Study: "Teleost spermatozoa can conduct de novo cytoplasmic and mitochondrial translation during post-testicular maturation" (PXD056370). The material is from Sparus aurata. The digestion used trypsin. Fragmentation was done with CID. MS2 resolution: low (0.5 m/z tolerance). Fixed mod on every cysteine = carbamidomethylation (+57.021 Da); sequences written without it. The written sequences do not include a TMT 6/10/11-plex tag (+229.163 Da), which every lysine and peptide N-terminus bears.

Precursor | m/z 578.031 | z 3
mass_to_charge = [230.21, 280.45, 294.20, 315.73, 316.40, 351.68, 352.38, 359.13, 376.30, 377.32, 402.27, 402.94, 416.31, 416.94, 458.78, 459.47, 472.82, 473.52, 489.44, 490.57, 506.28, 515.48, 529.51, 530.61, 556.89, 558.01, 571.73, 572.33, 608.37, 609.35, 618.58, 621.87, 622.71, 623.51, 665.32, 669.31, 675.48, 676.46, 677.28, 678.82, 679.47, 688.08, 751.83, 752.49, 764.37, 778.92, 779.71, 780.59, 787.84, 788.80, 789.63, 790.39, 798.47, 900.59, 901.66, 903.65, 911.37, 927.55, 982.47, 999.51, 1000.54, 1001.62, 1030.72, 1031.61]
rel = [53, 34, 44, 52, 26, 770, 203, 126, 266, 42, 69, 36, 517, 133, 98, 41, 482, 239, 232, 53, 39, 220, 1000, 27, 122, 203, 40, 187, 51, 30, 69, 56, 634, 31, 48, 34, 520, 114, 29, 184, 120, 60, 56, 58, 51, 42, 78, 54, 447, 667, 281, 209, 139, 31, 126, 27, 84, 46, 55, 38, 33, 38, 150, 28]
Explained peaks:
376.30,y1
489.44,y2
618.58,y3
675.48,y4
901.66,y6
1030.72,y7
351.68,b2^2+
416.31,b3^2+
472.82,b4^2+
529.51,b5^2+
558.01,b6^2+
622.71,b7^2+
678.82,b8^2+
572.33,parent-H2O^3+
377.32,y1 M+1
490.57,y2 M+1
676.46,y4 M+1
1031.61,y7 M+1
Best candidate: KDELIGEIK 99%
Elemental formula: C70[13C]12H141N14[15N]3O22
Intensity explained: 55%
Bond coverage: 7 of 8
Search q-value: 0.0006
Protein: D-3-phosphoglycerate dehydrogenase (PHGDH, A0A671YUI3)
Location: 38-46